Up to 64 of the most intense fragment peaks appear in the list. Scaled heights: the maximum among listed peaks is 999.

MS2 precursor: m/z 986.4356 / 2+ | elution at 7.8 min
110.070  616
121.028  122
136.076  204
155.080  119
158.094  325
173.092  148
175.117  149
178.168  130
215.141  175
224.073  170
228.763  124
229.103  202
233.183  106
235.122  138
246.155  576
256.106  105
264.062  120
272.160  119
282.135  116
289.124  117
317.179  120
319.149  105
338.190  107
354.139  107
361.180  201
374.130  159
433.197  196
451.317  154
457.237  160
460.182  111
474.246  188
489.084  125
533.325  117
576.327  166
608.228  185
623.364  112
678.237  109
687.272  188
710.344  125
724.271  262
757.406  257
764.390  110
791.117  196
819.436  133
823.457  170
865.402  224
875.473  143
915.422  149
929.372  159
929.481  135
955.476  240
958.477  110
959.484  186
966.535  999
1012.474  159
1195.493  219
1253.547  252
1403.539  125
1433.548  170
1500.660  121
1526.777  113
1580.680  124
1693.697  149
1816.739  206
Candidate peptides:
1) (+304.21)-SFFSEGC(+57.02)FSEEDAR [probable]
Modified residues: a TMTpro tag on the N-terminus and carbamidomethylation on C7
Molecular formula: C79[13C]7H123N19[15N]2O30S
Monoisotopic mass: 1970.8641 Da
Precursor mass error: -3.8 ppm
Explained intensity: 12%
Bond coverage: 4 of 13
Source protein: SH3 domain and tetratricopeptide repeat-containing protein 1 (SH3TC1, Q8TE82)
Protein positions: 384-397
Neutral mass: 1970.857 Da
Order not fixed by the main ion series: S1-F2, F3-E11
Identified fragments:
158.094	y1-NH3
175.117	y1
246.155	y2
361.180	y3
1433.548	y12

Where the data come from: The origin of the sample is Homo sapiens. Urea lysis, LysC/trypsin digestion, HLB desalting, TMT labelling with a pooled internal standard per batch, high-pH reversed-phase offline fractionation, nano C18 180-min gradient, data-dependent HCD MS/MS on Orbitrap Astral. Conditions of this sample: run type: fraction series; material: spinal cord tissue; extract: high-pH reversed-phase peptide fraction; fraction: 56. Protein digestion was performed with trypsin. MS instrument: Orbitrap Astral | fragmentation: HCD.